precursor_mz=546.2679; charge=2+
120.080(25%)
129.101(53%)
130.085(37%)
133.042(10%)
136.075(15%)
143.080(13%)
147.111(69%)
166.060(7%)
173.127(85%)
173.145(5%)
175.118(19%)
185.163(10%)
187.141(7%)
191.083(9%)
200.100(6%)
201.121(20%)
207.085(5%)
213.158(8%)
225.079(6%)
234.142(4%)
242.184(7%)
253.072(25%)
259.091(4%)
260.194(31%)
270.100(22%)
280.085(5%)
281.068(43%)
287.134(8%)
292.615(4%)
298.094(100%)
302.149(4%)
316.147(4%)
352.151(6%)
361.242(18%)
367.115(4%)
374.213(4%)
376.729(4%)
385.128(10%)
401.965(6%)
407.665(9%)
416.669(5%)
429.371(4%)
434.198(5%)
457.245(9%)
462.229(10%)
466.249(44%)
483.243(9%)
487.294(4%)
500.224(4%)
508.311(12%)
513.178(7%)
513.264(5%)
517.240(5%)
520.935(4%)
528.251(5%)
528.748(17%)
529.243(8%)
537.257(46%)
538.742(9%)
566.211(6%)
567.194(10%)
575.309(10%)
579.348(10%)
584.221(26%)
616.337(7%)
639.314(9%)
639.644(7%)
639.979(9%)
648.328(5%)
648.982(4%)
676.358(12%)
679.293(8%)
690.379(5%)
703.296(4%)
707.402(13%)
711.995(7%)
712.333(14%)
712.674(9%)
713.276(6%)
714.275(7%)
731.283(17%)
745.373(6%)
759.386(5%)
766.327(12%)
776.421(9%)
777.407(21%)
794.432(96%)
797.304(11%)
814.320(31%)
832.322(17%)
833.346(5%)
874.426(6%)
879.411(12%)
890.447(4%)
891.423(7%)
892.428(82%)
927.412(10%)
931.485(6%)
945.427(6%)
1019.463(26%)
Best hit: C(+57.02)HSQAFTLK (confidence 99%)
Matched intensity: 56% | Cleavages seen: 8 of 8 | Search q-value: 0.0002 | Precursor neutral mass: 1090.521 Da
Matched peaks: imm(F) 120.08 | y1-H2O 129.10 | y1-NH3 130.09 | a1 133.04 | y1 147.11 | int QA 200.10 | y2-H2O 242.18 | y2 260.19 | a2 270.10 | b2-H2O 280.09 | int SQA 287.13 | b5(2+) 292.62 | b2 298.09 | y3 361.24 | b3-H2O 367.12 | b3 385.13 | b7-H2O(2+) 407.67 | b7(2+) 416.67 | int SQAF 434.20 | y8-H2O(2+) 457.25 | y8(2+) 466.25 | y4 508.31 | b4 513.18 | precursor-H2O(2+) 537.26 | b5-H2O 566.21 | b5-NH3 567.19 | y5 579.35 | b5 584.22 | y6-NH3 690.38 | a6 703.30 | y6 707.40 | b6-H2O 713.28 | b6-NH3 714.28 | b6 731.28 | y7-H2O 776.42 | y7-NH3 777.41 | y7 794.43 | b7-H2O 814.32 | b7 832.32 | b8-H2O 927.41 | y8 931.49 | b8 945.43

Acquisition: Cleaved with trypsin. How were the spectra acquired? On Orbitrap Exploris 480, using HCD.